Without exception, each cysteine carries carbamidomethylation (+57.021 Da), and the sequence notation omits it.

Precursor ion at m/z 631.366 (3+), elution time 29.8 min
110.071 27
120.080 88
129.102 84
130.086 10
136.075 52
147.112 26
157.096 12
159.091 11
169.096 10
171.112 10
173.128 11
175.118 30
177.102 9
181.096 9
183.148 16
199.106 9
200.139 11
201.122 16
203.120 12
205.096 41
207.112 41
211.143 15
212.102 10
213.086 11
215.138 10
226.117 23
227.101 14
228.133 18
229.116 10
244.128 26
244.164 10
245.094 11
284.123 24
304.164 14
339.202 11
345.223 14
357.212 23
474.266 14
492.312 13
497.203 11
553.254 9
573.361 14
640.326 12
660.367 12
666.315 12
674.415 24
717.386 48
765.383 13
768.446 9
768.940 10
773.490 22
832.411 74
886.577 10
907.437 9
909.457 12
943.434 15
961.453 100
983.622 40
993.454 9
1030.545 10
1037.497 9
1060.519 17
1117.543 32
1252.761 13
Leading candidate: DKIPADPTAPLVTGIAGKK (confident, 99%)
PTMs: none
Cleavages seen: 9 of 18
Observed mass: 1891.076 Da
Peak assignments:
110.071 27 n/a
120.080 88 n/a
129.102 84 y1-H2O
130.086 10 y1-NH3
136.075 52 n/a
147.112 26 y1
157.096 12 n/a
159.091 11 n/a
169.096 10 n/a
171.112 10 n/a
173.128 11 n/a
175.118 30 n/a
177.102 9 n/a
181.096 9 n/a
183.148 16 n/a
199.106 9 n/a
200.139 11 n/a
201.122 16 n/a
203.120 12 n/a
205.096 41 n/a
207.112 41 n/a
211.143 15 n/a
212.102 10 n/a
213.086 11 n/a
215.138 10 n/a
226.117 23 b2-H2O
227.101 14 b2-NH3
228.133 18 n/a
229.116 10 n/a
244.128 26 b2
244.164 10 n/a
245.094 11 n/a
284.123 24 PAD internal
304.164 14 n/a
339.202 11 b3-H2O
345.223 14 n/a
357.212 23 b3
474.266 14 n/a
492.312 13 y10 2+
497.203 11 n/a
553.254 9 n/a
573.361 14 y6
640.326 12 b6
660.367 12 b13 2+
666.315 12 n/a
674.415 24 y7
717.386 48 n/a
765.383 13 n/a
768.446 9 y16 2+
768.940 10 n/a
773.490 22 y8
832.411 74 n/a
886.577 10 y9
907.437 9 n/a
909.457 12 b9
943.434 15 n/a
961.453 100 n/a
983.622 40 y10
993.454 9 n/a
1030.545 10 n/a
1037.497 9 n/a
1060.519 17 n/a
1117.543 32 n/a
1252.761 13 y13

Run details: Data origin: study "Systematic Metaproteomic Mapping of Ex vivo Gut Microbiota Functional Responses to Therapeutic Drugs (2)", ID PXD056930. Sample details: organism: human gut metagenome; material: feces (ex vivo cultured gut microbiota). Digestion protease: trypsin. Instrument: Orbitrap Exploris 480 (fragmentation by HCD).